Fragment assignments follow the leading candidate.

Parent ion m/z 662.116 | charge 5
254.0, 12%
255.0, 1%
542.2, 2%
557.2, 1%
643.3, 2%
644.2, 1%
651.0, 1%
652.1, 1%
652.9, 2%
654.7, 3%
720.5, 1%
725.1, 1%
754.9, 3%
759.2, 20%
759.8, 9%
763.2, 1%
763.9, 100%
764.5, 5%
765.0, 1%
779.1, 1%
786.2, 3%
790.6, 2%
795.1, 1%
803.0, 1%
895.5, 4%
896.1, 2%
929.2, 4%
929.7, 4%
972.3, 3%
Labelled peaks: b2 at 254.0
Suggested sequence: RPHETGGYMLECVCLGNGKGEWTCKPIAEK
ID confidence: tentative

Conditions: Source organism: Homo sapiens. The study asks which serum proteins travel with IgA1 in circulating immune complexes in IgA nephropathy. Serum IgA1 from patients and healthy controls was purified and separated by size exclusion chromatography into three molecular forms: immune complexes, polymeric IgA1 and monomeric IgA1. Each form was proteolytically digested and its proteome profiled by LC-MS. Experimental condition: material: blood serum; extract: polymeric IgA1 fraction. Digestion protease: trypsin. Note that the instrument was LTQ Orbitrap Velos. Fragment tolerance: 0.5 m/z.